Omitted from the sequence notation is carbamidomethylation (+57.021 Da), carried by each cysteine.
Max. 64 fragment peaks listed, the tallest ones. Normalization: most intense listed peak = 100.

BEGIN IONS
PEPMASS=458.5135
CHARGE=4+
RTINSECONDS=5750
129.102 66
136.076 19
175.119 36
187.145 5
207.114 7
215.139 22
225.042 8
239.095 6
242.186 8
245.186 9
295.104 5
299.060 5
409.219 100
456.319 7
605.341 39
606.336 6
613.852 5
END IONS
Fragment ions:
ion	m/z
y1 +R	175.119
y3 +AY	409.219
y5 +PV	605.341
b2 +LK	242.186
b4 +LT	456.319
b11^2	613.852
internal LT-28	187.145
internal LT	215.139
Y immonium	136.076
Peptide call: LKLTLEEGKVDPVAYR
Confidence: fairly high
Alternative assignments: none found
Mods: none
Molecular formula: C83H139N21O25
Monoisotopic mass: 1830.0251 Da
Error: -0.1 ppm
Matched intensity: 68%
Bonds covered: 5 of 15
From protein: Probable glutamine--tRNA ligase (qars-1, O62431)
Species: Caenorhabditis elegans
Precursor neutral mass: 1830.025 Da
Order not fixed by the main ion series: L1-K2, L3-T4, L5-D11, P12-V13, A14-Y15

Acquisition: The sample comes from Caenorhabditis elegans. Experimental condition: material: whole animals, neuronal proteins labelled by TurboID; genotype: pkc-1(nj3) loss of function; pan-neuronal TurboID; time: young adult; extract: streptavidin-enriched proteins, total peptides. The proteins were cleaved with trypsin. Which instrument and fragmentation? Q Exactive HF and HCD.